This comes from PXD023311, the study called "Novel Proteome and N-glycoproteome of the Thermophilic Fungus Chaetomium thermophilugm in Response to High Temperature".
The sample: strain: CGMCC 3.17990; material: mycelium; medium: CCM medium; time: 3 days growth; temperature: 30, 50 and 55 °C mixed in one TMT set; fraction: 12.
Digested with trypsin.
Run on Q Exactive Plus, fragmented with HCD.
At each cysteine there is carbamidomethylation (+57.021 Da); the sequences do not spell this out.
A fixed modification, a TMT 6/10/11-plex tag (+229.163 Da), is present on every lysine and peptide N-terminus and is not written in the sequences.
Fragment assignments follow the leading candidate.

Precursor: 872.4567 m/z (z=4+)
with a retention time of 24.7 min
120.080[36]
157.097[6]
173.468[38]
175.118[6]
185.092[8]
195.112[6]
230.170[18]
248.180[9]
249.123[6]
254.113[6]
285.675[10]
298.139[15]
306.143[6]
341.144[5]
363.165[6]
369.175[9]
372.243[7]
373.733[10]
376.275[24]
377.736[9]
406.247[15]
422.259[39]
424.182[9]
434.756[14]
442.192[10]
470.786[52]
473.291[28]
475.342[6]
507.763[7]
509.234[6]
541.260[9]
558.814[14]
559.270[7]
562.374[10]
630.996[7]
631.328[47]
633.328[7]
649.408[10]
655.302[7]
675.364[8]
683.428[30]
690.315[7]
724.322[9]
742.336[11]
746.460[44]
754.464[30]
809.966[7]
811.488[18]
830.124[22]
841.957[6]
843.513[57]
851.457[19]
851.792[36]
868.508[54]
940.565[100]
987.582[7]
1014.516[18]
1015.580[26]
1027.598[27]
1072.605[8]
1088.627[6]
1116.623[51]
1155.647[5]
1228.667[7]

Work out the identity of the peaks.
376.28 = y1, 475.34 = y2, 562.37 = y3, 649.41 = y4, 746.46 = y5, 373.73 = y5(2+), 843.51 = y6, 422.26 = y6(2+), 940.57 = y7, 470.79 = y7(2+), 1027.60 = y8, 1155.65 = y9, 372.24 = b2, 473.29 = b3, 683.43 = b5, 754.46 = b6, 811.49 = b7, 868.51 = b8, 1015.58 = b9, 1116.62 = b10, 987.58 = a9, 1088.63 = a10, 157.10 = internal PS-28, 185.09 = internal PS, 195.11 = internal PP, 249.12 = internal FT, 298.14 = internal PAE, 306.14 = internal GFT, 363.17 = internal GGFT, 369.18 = internal PAEA, 559.27 = internal PSSSTV, 120.08 = imm. F, 230.17 = intact tag

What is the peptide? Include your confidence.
{"AATPLAGGFTPSSSTVMPAEAGTQSPPPSSVK": 0.99}

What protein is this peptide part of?
Uncharacterized protein (CTHT_0028760, G0S7T6, Chaetomium thermophilum), residues 62 to 93.

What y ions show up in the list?
y1, y2, y3, y4, y5, y6, y7, y8 and y9.